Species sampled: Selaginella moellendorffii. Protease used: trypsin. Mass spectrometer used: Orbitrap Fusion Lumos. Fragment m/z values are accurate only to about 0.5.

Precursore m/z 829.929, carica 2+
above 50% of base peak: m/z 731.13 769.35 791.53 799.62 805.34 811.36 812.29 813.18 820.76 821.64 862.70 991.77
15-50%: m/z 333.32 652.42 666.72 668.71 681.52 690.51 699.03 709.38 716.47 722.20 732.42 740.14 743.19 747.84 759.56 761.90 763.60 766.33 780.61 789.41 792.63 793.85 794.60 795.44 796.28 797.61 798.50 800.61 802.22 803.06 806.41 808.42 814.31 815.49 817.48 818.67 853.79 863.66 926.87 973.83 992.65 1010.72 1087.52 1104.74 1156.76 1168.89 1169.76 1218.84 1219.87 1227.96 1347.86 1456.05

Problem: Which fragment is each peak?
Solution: 333.32 [y3 +EGK], 690.51 [y6 +EEV], 791.53 [y7 +T], 862.70 [y8 +A], 991.77 [y9 +E], 1104.74 [y10 +L], 1218.84 [y11 +N], 1347.86 [y12 +E], 731.13 [y13²⁺ +I], 668.71 [b6], 797.61 [b7 +E], 1227.96 [b11], 1456.05 [b13 +VE], 780.61 [b7-NH3 or y14²⁺], 792.63 [y7 M+1], 798.50 [b7 M+1], 863.66 [y8 M+1], 992.65 [y9 M+1], 1219.87 [y11 M+1]

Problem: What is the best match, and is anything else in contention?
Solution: VVIENLEATEEVEGK
ID confidence: 0.99
Could also be: none

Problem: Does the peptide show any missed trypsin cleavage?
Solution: Zero.

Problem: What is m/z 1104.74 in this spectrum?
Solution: Identity of m/z 1104.74: y10 - the last 10 residues (LEATEEVEGK), charge 1+.

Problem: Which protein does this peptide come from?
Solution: glutamine--tRNA ligase (SELMODRAFT_108529, D8S3R7), residues 572 to 586.

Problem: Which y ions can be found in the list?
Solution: y3, y6, y7, y8, y9, y10, y11, y12 and y13.